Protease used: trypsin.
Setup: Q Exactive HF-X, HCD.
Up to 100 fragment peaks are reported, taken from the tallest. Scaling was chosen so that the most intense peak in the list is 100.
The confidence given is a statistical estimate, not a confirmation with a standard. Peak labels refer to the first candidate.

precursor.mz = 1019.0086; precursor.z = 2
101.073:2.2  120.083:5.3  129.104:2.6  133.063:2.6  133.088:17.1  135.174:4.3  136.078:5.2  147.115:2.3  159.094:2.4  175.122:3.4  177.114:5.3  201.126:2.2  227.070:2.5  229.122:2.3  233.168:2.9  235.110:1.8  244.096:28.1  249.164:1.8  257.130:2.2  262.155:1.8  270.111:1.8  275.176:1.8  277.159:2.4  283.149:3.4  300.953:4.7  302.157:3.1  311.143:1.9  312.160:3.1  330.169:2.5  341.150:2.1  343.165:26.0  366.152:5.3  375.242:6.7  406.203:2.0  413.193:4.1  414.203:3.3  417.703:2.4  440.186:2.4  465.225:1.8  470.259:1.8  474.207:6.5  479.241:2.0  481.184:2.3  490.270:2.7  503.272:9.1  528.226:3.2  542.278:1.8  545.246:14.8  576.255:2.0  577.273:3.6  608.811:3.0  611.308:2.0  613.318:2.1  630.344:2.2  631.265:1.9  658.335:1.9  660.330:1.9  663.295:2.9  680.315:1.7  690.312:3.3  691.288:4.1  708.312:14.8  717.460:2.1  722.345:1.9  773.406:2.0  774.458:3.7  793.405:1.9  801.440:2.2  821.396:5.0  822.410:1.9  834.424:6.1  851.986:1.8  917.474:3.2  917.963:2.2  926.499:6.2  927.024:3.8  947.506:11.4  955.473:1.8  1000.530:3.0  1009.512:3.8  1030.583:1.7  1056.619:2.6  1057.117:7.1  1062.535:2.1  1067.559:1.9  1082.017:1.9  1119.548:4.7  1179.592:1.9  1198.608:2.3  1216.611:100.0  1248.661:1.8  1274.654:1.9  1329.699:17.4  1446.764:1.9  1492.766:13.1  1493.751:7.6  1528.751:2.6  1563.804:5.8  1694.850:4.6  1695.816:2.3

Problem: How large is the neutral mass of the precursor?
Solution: With 1.00728 as the proton mass, (m/z − 1.00728) × 2 = 2036.003 Da.

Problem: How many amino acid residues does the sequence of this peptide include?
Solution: It contains 18 residues.

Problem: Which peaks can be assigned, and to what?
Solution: y1 +R at 175.122 | y2 +S at 262.155 | y3 +L at 375.242 | y4 +D at 490.270 | y7 +GTW at 834.424 | y8 +I at 947.506 | y9 +D at 1062.535 | y10 +G at 1119.548 | y11 +P at 1216.611 | y11^2 at 608.811 | y12 +L at 1329.699 | y13 +Y at 1492.766 | y14 +A at 1563.804 | y15 +M at 1694.850 | b2 +DQ at 244.096 | b3 +V at 343.165 | b4 +M at 474.207 | b5 +A at 545.246 | b6 +Y at 708.312 | b7 +L at 821.396 | y5-H2O at 658.335 | y11-H2O at 1198.608 | y14-H2O^2 at 773.406 | b2-NH3 at 227.070 | b5-NH3 at 528.226 | b6-NH3 at 691.288 | a6 at 680.315 | a7 at 793.405 | int LS at 201.126 | int DI at 229.122 | int AY at 235.110 | int YL-CO at 249.164 | int PGD at 270.111 | int YL at 277.159 | int VMA at 302.157 | int MAY at 366.152 | int VMAY at 465.225 | int MAYL at 479.241 | Q immonium at 101.073 | Y immonium at 136.078 | W immonium at 159.094

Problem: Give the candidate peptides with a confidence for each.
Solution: DQVMAYLPGDIGTWDLSR (prob. 99%)